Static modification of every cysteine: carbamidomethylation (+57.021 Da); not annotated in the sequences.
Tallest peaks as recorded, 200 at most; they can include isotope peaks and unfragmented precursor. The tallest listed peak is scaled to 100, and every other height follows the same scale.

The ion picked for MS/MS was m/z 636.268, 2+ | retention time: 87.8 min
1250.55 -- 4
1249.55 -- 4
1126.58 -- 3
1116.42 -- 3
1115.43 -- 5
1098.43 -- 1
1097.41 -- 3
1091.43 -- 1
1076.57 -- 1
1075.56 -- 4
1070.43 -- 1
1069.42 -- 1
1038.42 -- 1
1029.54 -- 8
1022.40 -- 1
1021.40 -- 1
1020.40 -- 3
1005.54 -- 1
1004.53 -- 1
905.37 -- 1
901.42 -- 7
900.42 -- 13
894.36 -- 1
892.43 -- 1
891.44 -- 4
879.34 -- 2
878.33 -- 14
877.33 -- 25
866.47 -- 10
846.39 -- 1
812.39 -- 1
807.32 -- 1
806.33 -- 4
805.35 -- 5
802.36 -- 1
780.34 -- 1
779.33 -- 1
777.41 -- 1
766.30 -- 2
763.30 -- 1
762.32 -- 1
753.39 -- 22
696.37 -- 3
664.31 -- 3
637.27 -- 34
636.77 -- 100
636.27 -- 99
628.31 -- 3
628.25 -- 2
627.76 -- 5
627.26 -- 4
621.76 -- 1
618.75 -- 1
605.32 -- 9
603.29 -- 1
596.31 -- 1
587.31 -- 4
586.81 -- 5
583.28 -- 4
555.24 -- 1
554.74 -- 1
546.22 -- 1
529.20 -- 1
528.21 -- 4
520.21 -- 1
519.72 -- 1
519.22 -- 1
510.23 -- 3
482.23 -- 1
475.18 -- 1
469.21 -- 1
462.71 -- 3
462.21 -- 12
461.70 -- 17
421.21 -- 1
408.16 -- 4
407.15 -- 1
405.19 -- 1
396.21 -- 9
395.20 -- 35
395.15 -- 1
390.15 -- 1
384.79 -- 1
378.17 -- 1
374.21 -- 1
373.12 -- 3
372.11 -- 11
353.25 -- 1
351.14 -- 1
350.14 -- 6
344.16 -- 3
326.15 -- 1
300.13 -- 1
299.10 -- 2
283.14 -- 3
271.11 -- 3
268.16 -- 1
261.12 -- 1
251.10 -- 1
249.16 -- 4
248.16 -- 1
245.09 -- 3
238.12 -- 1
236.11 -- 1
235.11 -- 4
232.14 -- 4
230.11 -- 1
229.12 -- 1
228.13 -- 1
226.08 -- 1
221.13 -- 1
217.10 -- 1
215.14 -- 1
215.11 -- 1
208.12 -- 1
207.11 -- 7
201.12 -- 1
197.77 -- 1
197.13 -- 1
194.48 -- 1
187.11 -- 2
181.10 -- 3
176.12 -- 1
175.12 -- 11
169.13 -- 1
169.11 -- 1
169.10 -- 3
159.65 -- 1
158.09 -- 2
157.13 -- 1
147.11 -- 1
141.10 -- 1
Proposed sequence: YADVGSFDYGR and a sodium ion in place of a proton (+21.982 Da), position not fixed by the fragments
Chance of being right: 90%
Other contenders: n/a
Protein: Outer membrane porin F (ompF, P02931); Protein positions: 112-122
Fragment assignments:
158.09 → y1-17
175.12 → y1
176.12 → y1 iso1
207.11 → a2
208.12 → a2 iso1
215.11 → y2-17
217.10 → b2-18
232.14 → y2
235.11 → b2
236.11 → b2 iso1
350.14 → internal SFD
372.11 → b3
373.12 → b3 iso1
378.17 → y3-17
395.20 → y3
396.21 → y3 iso1
407.15 → internal GSFD
510.23 → y4
519.22 → y9^2
519.72 → y9^2 iso1
528.21 → b5
546.22 → y10-17^2
554.74 → y10^2
555.24 → y10^2 iso1
627.26 → precursor-18^2
627.76 → precursor-18^2 iso1
636.27 → precursor^2
636.77 → precursor^2 iso1
637.27 → precursor^2 iso2
877.33 → b8
878.33 → b8 iso1
879.34 → b8 iso2
900.42 → y8
901.42 → y8 iso1
1020.40 → y9-17
1021.40 → y9-17 iso1
1069.42 → a10
1091.43 → y10-17
1097.41 → b10

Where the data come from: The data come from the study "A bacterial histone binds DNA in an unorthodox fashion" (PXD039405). Conditions of this sample: organism: Bdellovibrio bacteriovorus; material: cells; extract: whole cell extract; method: Q Exactive, HCD, 120 min gradient. Peptides were generated by digestion with trypsin. Dissociation method: HCD.